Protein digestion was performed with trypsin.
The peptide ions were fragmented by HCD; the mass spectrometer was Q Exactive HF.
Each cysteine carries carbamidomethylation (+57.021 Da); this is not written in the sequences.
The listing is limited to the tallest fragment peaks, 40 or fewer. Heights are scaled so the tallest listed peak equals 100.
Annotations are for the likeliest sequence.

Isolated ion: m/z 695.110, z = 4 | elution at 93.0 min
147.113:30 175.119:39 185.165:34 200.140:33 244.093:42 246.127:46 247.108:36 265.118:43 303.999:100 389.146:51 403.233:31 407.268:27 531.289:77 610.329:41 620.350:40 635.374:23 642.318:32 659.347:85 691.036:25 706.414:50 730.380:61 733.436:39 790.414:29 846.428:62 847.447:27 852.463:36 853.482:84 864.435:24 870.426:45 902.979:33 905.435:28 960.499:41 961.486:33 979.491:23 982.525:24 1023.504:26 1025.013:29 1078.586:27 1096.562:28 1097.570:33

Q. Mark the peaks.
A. y1+ = 175.12; y3+ = 403.23; y4+ = 531.29; b5+ = 620.35; y5-NH3+ = 642.32; y5+ = 659.35; y6+ = 730.38; b6+ = 733.44; b15++ = 846.43; y15++ = 864.44; b16++ = 902.98; b17++ = 960.50; y17++ = 979.49

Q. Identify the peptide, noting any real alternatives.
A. LQHQLISTEDALRDALDQAQQVER (0.99)
Apparently also in the isolation window: EYNEFAEVFLK, 2+, precursor 694.84. Ions: y1+ = 147.11; y3+ = 407.27; y5+ = 635.37; y6+ = 706.41; y7+ = 853.48; y8+ = 982.53; y9+ = 1096.56